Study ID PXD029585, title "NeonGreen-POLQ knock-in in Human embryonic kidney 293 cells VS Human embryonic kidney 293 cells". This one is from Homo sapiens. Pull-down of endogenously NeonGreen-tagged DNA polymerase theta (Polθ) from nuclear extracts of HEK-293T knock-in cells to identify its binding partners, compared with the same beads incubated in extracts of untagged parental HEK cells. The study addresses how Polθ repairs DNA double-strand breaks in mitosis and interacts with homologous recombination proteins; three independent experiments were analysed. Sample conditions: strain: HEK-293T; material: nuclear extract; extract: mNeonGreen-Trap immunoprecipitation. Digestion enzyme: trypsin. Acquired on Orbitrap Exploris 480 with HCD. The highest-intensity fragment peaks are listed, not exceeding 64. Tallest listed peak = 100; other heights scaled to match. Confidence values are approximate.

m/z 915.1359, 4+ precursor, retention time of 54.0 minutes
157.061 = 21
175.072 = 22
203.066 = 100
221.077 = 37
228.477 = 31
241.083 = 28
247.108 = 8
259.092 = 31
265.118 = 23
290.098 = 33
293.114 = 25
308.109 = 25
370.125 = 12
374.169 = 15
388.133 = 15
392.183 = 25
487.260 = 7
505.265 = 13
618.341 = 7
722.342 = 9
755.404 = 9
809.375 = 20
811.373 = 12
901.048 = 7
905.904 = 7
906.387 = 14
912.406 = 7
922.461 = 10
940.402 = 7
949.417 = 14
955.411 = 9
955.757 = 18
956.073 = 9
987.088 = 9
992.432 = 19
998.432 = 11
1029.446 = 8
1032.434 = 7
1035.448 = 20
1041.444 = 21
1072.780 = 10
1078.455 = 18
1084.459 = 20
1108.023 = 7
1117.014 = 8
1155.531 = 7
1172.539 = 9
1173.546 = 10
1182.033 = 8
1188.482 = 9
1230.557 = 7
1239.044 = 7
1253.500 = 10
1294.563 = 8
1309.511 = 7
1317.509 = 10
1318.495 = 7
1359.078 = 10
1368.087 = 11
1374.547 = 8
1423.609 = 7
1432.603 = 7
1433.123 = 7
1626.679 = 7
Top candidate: EYVLLHESSDTSEIDRKDDEDEEEEEEVSDS - very strong
Calculated monoisotopic mass: 3656.5133 Da; Error: +0.3 ppm; Intensity explained: 65%; Cleavages seen: 15 of 30; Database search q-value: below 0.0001; Organism: Homo sapiens; Neutral mass: 3656.514 Da; Order not shown by the fragments: E1-Y2, E7-D10, T11-D19, E20-D21, D30-S31
Fragment annotation: int. SS-H2O = 157.061, int. SS = 175.072, y2-H2O+ = 203.066, y2+ = 221.077, int. EE-H2O = 241.083, int. EE = 259.092, a2+ = 265.118, y3-H2O+ = 290.098, b2+ = 293.114, y3+ = 308.109, int. EEE-H2O = 370.125, b3-H2O+ = 374.169, int. EEE = 388.133, b3+ = 392.183, b4-H2O+ = 487.260, b4+ = 505.265, b5+ = 618.341, b6+ = 755.404, b23+++ = 912.406, b24+++ = 955.411, b25+++ = 998.432, b26+++ = 1041.444, b27+++ = 1084.459, b19-H2O++ = 1108.023, b19++ = 1117.014, b10-H2O+ = 1155.531, b20-H2O++ = 1172.539, b10+ = 1173.546, b21-NH3++ = 1230.557, b21++ = 1239.044, b22-H2O++ = 1294.563, b23-H2O++ = 1359.078, b23++ = 1368.087, b24-H2O++ = 1423.609, b24++ = 1432.603